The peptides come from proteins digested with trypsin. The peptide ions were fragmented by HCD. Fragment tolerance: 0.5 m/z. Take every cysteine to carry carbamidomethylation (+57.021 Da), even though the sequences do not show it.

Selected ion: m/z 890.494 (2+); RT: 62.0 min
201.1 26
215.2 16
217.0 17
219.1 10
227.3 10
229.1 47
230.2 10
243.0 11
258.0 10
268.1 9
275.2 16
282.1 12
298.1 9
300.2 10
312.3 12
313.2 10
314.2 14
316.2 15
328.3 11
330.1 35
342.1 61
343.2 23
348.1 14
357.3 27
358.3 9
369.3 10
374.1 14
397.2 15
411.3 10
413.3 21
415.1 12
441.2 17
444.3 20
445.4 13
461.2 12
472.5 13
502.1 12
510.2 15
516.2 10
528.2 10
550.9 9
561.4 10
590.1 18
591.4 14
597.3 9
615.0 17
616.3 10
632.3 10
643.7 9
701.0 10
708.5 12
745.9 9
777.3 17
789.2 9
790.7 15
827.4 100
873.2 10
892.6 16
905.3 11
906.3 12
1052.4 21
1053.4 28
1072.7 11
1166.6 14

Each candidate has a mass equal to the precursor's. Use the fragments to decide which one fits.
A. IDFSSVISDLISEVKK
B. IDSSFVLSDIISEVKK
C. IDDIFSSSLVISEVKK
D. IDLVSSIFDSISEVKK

D, peptide IDLVSSIFDSISEVKK. Tally of matched b and y ions: 6 for A, 7 for B, 5 for C and 11 for D.

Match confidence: almost certain
Matched peaks: a2 = 201.1 | b2 = 229.1 | y2 = 275.2 | a3 = 314.2 | b3 = 342.1 | y3 = 374.1 | a4 = 413.3 | b4 = 441.2 | b5-H2O = 510.2 | b5 = 528.2 | y5 = 590.1 | b6-H2O = 597.3 | y8 = 905.3 | y9 = 1052.4